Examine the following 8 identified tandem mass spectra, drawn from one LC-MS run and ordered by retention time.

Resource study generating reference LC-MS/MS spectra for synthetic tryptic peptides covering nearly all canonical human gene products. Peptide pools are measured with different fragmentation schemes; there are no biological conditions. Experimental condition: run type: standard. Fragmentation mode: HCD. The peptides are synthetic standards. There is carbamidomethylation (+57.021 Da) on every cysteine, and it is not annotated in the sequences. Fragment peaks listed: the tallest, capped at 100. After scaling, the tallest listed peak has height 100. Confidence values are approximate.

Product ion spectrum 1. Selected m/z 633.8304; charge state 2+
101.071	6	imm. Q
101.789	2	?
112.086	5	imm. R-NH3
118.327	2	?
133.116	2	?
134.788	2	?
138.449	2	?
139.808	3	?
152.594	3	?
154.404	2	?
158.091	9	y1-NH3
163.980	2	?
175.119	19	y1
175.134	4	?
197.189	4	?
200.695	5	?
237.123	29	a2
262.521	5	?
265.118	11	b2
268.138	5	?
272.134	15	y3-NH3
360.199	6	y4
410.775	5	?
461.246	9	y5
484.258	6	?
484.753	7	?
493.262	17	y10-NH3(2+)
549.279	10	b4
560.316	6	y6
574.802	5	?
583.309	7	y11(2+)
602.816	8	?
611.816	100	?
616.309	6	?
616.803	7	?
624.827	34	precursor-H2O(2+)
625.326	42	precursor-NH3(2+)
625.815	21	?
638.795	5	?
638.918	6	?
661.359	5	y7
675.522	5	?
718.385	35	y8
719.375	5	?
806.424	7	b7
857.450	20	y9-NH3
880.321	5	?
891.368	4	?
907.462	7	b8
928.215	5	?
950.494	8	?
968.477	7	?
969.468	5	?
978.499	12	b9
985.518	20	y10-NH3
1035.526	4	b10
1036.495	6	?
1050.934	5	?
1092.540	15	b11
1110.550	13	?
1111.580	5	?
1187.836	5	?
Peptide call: TYQRGTVTAGGR
Estimated probability: 99%
Mass error: -1.1 ppm
Explained intensity: 54%
Bonds covered: 10 of 11
Residues the ladder does not order: Q3-R4

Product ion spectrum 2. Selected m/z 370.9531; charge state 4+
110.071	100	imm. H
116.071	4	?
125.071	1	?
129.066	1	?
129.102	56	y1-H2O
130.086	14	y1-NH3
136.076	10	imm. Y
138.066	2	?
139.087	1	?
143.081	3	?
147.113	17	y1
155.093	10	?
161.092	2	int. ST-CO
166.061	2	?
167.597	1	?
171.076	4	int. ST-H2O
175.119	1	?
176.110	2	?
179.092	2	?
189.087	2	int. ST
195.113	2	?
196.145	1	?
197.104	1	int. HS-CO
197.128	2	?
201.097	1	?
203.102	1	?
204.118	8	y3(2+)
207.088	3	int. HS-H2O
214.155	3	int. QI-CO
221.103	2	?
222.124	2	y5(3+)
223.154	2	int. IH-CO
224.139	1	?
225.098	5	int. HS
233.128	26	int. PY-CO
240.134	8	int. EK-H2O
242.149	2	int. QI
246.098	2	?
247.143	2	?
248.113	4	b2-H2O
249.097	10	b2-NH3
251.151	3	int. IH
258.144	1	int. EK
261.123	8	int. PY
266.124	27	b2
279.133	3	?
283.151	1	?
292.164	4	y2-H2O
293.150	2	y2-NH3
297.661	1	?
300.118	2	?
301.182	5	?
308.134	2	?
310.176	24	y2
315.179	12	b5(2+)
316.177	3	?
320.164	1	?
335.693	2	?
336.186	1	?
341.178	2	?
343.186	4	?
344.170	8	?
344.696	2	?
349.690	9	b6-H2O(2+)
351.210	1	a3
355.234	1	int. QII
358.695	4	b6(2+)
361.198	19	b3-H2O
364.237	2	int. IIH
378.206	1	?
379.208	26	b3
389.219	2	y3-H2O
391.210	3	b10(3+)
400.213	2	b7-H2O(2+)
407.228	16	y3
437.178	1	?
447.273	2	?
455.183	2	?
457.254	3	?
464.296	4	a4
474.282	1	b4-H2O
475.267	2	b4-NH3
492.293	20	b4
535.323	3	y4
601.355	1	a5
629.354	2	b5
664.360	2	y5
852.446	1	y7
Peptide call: HQIIHSTEKPYK
Estimated probability: 99%
Mass error: -0.1 ppm
Explained intensity: 84%
Bonds covered: 10 of 11
Residues the ladder does not order: H1-Q2

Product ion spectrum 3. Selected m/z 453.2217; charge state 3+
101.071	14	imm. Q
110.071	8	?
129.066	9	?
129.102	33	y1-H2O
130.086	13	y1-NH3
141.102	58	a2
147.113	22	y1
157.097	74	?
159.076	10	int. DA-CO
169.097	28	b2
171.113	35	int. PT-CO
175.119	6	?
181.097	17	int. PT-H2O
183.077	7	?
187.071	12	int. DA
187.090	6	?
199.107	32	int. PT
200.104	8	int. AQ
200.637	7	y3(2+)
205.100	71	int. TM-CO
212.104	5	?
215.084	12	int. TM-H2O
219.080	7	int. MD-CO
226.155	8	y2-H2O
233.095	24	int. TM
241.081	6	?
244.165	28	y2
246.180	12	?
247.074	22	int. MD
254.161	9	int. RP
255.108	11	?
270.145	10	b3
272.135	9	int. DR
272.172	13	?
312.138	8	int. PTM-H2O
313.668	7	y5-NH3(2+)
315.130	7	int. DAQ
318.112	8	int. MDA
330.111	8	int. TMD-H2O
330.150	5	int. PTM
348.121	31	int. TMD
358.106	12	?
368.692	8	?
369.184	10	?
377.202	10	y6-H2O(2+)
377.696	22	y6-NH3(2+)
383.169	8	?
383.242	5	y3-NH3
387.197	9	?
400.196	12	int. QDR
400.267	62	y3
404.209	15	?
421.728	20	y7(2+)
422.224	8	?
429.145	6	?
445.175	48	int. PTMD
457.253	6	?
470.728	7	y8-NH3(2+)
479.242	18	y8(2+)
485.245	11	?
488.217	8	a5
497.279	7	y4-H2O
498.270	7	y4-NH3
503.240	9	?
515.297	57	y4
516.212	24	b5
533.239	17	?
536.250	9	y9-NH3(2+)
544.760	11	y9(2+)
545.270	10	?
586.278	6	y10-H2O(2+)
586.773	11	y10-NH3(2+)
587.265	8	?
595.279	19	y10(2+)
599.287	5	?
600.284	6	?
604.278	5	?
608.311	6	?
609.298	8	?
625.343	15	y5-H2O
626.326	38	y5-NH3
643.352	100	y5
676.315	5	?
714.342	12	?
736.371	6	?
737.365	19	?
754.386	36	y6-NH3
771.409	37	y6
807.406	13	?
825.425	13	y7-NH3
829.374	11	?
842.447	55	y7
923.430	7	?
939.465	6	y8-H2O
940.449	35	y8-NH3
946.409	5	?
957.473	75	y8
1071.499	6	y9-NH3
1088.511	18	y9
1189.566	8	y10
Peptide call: APTMDAQQDRPK
Estimated probability: 99%
Mass error: -1.7 ppm
Explained intensity: 77%
Bonds covered: 10 of 11
Residues the ladder does not order: A1-P2

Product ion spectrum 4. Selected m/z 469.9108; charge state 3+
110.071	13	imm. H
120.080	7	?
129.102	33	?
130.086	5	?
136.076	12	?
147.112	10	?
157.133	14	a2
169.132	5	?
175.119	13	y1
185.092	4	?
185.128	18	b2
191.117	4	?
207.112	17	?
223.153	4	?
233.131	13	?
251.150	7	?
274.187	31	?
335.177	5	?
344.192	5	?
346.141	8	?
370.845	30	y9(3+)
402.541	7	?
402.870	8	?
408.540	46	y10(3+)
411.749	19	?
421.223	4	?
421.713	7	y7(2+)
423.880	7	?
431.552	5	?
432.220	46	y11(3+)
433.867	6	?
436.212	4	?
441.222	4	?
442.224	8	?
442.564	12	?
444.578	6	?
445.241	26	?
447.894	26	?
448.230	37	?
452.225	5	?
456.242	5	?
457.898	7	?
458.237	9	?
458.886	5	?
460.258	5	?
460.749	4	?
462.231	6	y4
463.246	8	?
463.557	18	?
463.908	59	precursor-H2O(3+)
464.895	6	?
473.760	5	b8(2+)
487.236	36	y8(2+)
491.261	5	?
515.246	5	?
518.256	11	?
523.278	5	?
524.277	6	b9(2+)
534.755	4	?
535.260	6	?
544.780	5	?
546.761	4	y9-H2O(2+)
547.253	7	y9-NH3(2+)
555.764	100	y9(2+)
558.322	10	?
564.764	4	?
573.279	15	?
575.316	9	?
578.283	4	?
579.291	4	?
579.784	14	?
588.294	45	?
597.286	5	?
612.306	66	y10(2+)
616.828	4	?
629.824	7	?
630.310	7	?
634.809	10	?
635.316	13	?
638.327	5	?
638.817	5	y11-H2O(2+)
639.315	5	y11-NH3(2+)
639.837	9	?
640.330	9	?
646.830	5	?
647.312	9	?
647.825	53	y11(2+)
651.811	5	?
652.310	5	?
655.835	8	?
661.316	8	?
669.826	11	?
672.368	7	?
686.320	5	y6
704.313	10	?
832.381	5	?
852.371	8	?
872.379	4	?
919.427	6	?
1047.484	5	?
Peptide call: LAIHMRSHTGER
Estimated probability: 90%
Mass error: -6.8 ppm
Explained intensity: 43%
Bonds covered: 9 of 11
Residues the ladder does not order: S7-H8, G10-E11

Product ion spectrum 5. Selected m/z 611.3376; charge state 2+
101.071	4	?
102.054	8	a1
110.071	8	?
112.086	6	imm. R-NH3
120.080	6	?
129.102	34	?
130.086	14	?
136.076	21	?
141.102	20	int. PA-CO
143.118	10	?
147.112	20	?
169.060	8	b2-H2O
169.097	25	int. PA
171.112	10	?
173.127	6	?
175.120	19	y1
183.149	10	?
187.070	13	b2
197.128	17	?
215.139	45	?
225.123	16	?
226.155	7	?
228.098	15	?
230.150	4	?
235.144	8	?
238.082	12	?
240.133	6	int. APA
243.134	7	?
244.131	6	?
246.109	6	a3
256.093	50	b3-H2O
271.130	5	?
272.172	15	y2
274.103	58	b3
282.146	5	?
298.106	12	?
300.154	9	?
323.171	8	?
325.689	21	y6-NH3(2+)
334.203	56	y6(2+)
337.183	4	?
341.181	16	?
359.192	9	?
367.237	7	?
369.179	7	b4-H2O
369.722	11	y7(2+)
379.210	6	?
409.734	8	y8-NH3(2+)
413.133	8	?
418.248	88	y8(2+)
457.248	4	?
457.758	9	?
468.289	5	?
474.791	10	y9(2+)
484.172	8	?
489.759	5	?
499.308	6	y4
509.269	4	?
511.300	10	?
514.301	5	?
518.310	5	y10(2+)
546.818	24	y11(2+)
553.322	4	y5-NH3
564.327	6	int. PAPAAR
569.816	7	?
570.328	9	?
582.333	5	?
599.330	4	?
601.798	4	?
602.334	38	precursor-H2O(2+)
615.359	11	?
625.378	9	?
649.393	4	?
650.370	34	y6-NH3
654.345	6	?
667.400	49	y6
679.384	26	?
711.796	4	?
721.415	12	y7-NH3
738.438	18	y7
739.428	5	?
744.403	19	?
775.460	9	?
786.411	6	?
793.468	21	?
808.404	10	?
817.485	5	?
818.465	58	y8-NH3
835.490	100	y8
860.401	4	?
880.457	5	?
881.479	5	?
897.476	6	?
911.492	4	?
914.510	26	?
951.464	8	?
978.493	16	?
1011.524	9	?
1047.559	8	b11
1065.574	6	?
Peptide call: EGSLPAPAARPR
Estimated probability: 99%
Mass error: -1.6 ppm
Explained intensity: 54%
Bonds covered: 9 of 11
Residues the ladder does not order: P7-A8, A9-R10

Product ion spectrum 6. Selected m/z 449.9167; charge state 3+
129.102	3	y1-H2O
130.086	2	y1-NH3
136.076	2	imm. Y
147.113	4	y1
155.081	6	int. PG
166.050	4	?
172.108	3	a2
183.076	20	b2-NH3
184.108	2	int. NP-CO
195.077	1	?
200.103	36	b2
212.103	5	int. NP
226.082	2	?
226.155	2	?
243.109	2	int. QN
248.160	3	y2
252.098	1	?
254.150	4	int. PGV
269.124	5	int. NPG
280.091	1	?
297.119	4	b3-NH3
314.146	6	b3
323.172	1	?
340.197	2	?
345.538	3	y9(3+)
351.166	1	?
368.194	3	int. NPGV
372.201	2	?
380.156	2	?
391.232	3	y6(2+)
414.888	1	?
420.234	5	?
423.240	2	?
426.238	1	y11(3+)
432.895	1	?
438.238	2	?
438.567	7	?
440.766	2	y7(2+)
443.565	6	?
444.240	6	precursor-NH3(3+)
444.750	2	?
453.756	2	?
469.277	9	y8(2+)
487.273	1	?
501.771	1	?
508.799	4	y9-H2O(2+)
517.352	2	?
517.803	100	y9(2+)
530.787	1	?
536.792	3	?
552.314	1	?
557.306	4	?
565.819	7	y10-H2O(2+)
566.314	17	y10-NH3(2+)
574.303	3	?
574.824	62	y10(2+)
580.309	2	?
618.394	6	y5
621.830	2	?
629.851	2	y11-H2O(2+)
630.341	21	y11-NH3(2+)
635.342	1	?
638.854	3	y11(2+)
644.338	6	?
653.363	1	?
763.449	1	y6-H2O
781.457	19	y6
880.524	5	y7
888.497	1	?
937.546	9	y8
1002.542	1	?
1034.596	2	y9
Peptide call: AQNPGVYTRITK
Estimated probability: 99%
Mass error: -1.8 ppm
Explained intensity: 83%
Bonds covered: 9 of 11
Residues the ladder does not order: T8-I10

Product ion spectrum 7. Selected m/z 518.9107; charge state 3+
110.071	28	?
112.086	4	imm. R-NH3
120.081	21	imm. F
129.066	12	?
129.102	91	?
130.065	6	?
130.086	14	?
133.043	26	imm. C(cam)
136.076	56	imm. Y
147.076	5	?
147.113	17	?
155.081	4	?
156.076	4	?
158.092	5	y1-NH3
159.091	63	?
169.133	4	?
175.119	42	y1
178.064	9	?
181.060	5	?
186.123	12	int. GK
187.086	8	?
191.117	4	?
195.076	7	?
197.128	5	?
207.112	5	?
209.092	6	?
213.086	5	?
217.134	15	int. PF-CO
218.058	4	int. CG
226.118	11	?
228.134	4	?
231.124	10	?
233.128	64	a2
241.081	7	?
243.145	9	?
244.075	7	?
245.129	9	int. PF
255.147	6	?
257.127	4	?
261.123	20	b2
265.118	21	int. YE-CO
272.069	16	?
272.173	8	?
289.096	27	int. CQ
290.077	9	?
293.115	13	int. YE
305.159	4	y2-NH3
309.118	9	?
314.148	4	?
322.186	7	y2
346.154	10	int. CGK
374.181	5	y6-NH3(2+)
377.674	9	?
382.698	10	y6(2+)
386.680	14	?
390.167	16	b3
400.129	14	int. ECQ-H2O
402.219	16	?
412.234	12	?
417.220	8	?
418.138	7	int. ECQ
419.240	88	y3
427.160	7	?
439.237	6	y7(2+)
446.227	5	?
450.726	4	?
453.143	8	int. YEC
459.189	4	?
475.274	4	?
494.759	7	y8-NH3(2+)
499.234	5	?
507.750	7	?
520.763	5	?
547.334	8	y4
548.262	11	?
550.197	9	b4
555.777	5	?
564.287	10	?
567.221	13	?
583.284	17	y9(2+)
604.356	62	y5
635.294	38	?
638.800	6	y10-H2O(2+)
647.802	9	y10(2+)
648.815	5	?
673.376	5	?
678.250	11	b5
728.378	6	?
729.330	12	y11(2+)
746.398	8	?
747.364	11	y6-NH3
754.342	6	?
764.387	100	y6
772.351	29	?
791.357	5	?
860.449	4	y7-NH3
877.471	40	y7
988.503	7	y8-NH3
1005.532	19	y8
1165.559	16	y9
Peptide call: PYECQICGKPFR
Estimated probability: 99%
Mass error: -1.0 ppm
Explained intensity: 57%
Bonds covered: 11 of 11
Residues the ladder does not order: none

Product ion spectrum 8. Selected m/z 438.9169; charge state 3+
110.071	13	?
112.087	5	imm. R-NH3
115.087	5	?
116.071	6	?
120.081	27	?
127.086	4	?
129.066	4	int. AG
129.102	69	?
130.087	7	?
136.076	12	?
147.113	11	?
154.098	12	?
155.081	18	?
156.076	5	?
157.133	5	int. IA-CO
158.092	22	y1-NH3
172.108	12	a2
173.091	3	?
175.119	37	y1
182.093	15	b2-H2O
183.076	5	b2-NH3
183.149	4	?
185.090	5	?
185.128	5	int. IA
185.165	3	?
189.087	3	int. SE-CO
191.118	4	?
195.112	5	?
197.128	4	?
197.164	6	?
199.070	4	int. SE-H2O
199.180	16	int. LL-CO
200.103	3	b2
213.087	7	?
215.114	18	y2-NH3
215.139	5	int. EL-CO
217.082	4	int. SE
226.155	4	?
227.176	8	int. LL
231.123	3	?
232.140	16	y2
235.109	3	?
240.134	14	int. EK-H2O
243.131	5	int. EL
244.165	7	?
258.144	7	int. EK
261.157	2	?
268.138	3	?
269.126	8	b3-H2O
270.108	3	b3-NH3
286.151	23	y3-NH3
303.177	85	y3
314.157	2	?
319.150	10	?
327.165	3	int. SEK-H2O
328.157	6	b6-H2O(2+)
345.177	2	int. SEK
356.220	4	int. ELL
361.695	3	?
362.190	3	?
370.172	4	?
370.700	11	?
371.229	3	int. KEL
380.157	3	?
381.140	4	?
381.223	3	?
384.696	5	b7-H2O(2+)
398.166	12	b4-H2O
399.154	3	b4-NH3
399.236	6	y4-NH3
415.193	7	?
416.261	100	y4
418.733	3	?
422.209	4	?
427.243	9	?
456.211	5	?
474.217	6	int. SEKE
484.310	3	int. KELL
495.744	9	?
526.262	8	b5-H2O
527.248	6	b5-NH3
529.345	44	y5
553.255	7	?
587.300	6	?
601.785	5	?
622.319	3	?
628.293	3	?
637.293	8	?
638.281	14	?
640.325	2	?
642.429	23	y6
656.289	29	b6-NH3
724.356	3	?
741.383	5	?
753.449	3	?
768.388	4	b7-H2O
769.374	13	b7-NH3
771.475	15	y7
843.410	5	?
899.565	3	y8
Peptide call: QASEKELLIAGR
Estimated probability: 99%
Mass error: -1.1 ppm
Explained intensity: 61%
Bonds covered: 9 of 11
Residues the ladder does not order: Q1-A2, S3-E4